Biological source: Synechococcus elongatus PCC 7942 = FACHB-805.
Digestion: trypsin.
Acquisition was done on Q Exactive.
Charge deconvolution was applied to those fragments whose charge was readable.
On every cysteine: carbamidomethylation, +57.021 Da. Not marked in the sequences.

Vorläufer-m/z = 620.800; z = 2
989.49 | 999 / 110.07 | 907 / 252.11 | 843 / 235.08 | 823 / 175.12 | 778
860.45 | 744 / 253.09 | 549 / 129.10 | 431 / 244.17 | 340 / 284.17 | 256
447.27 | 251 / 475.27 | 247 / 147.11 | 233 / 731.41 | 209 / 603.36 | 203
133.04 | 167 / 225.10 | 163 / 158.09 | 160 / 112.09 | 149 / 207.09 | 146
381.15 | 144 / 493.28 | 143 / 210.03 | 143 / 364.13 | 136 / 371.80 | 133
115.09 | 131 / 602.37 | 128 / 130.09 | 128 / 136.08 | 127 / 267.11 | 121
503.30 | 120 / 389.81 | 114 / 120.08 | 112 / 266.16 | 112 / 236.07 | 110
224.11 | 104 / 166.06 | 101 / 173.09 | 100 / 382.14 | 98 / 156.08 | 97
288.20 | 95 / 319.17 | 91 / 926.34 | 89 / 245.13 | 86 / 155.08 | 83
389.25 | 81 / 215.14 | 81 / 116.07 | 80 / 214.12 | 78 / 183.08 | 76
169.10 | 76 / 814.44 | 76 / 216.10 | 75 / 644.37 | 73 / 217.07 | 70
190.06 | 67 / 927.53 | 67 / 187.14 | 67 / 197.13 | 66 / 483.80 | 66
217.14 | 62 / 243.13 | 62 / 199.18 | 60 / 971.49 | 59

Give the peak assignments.
989.49 -> y8, 110.07 -> Imm-H, 252.11 -> b2, 235.08 -> b2-NH3, 175.12 -> y1, 860.45 -> y7, 731.41 -> y6, 158.09 -> y1-NH3, 112.09 -> Imm-R-NH3, 381.15 -> b3, 364.13 -> b3-NH3, 602.37 -> y5, 267.11 -> int(HE), 503.30 -> y4, 224.11 -> a2, 288.20 -> y2, 389.25 -> y3, 215.14 -> int(TL), 214.12 -> int(VN), 216.10 -> int(NT), 187.14 -> int(TL-CO), 197.13 -> int(TL-H2O), 971.49 -> y8-H2O

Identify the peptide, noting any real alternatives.
NHEEEVNTLR (confident, 99%)

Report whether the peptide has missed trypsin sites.
No, none.